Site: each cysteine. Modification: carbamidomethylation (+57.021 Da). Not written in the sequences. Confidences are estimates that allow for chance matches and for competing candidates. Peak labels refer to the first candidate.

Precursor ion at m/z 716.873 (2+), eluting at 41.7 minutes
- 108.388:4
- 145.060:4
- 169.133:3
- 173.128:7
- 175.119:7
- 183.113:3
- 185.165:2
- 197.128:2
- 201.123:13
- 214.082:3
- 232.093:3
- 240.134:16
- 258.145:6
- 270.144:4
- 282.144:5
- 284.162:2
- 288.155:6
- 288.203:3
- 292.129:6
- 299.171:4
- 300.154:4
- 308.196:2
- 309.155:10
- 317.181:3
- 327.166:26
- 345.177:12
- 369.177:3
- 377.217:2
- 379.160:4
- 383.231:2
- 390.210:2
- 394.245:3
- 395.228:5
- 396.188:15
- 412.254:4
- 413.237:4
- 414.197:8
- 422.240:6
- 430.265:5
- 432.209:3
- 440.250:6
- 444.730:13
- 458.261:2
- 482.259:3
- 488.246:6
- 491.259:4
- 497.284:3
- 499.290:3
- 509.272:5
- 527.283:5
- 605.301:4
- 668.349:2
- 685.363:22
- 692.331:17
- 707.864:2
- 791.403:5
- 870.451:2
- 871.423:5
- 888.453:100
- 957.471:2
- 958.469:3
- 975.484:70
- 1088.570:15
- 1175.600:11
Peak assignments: 145.060 is b2, 169.133 is internal PV-CO, 173.128 is internal SL-CO, 175.119 is y1, 183.113 is internal SL-H2O, 197.128 is internal PV, 201.123 is internal SL, 240.134 is b3-H2O, 258.145 is b3, 270.144 is internal SLS-H2O, 284.162 is internal SPV, 288.155 is internal SLS, 317.181 is a4, 327.166 is b4-H2O, 345.177 is b4, 390.210 is y3, 430.265 is a5, 440.250 is b5-H2O, 444.730 is y8²⁺, 458.261 is b5, 488.246 is y9²⁺, 491.259 is y4, 527.283 is b6-H2O, 605.301 is y5, 692.331 is y6, 707.864 is precursor-H2O²⁺, 791.403 is y7, 871.423 is y8-NH3, 888.453 is y8, 957.471 is y9-H2O, 958.469 is y9-H2O iso1, 975.484 is y9, 1088.570 is y10, 1175.600 is y11
Call: GSLSLSPVSNTSQR
Match confidence: 99%
Modified residues: none
Theoretical neutral mass: 1431.7318 Da
Matched intensity: 73%
Protein match: Sterol carrier protein 2 (SCP2, A0ABI7ZBT2)
Measured neutral mass: 1431.731 Da

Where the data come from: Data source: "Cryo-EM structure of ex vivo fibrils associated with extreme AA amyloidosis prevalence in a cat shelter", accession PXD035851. The sample originates from Felis catus. Digestion protease: trypsin. The instrument in this experiment was Q Exactive; ions were fragmented by HCD.